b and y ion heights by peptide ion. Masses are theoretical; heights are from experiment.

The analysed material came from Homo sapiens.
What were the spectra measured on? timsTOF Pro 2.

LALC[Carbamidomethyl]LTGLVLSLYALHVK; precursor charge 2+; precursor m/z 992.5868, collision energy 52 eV
298.213 2053 b3
383.240 9819 y3
458.243 10000 b4
567.361 4375 y5
571.327 982 b5
672.375 6431 b6
729.396 4375 b7
730.425 5444 y6
842.480 5981 b8
843.509 6162 y7
930.541 804 y8
941.549 4910 b9
1043.625 4197 y9
1142.693 3125 y10
1255.777 6787 y11
1312.799 1875 y12
1413.846 3035 y13

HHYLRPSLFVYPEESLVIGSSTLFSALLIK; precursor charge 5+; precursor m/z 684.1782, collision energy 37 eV
260.197 3623 y2
502.775 6665 b8^2
551.273 3550 b4
576.309 7100 b9^2
644.434 5361 y6
707.374 4204 b5
707.375 10000 b11^2
791.503 3840 y7
884.944 8770 b14^2
928.460 8115 b15^2
1034.536 4927 b17^2
1179.698 6523 y11
1206.621 652 b21^2
1413.743 2681 b11

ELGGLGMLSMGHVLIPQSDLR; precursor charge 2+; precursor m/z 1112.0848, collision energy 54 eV
288.203 5488 y2
403.230 7451 y3
490.262 883 y4
618.321 5000 y5
658.323 3628 b7
715.373 10000 y6
771.407 5884 b8
828.457 6860 y7
941.541 5884 y8
989.479 1863 b10
1040.610 1078 y9
1234.690 4902 y11
1282.628 5195 b13
1365.731 4707 y12
1452.763 5488 y13

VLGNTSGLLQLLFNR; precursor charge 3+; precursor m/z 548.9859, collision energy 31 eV
436.230 7705 y3
452.274 5117 y7^2
549.314 10000 y4
572.304 4883 b6
629.325 4529 b7
662.398 9824 y5
742.409 2825 b8
773.441 3411 y14^2
790.457 5586 y6
855.493 2588 b9
903.541 4058 y7
983.552 5469 b10
1016.625 3647 y8
1073.647 2235 y9

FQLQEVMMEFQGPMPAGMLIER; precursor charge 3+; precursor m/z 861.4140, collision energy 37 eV
276.134 3726 b2
304.162 4460 y2
389.218 7354 b3
417.246 3677 y3
443.744 3284 y8^2
509.265 5244 y9^2
517.277 4070 b4
530.330 3579 y4
557.791 5342 y10^2
586.302 5884 y11^2
646.320 3284 b5
650.331 5244 y12^2
661.370 539 y5
718.392 2059 y6
723.865 7158 y13^2
745.388 8335 b6
788.387 10000 y14^2
789.429 2549 y7
853.907 6470 y15^2
876.428 4902 b7
886.482 9414 y8
919.427 3088 y16^2
968.961 4019 y17^2
1007.469 2695 b8
1017.522 2598 y9
1114.575 6030 y10
1136.511 4460 b9
1171.596 2598 y11
1283.580 2598 b10
1299.655 1226 y12
1411.638 2108 b11
1468.660 1274 b12

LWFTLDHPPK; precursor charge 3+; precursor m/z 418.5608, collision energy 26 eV
300.171 6343 b2
341.218 10000 y3
478.277 4084 y4
554.285 549 b9^2
593.304 6465 y5
706.388 8232 y6
807.436 4329 y7
954.504 4084 y8

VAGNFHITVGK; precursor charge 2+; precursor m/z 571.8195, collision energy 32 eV
204.134 5791 y2
404.250 3909 y4
489.246 10000 b5
517.334 6689 y5
626.305 7441 b6
654.393 9697 y6
739.389 2781 b7
801.462 6919 y7
840.436 6167 b8
915.505 5264 y8
939.505 2330 b9
972.526 7593 y9
996.526 7217 b10
1043.563 5112 y10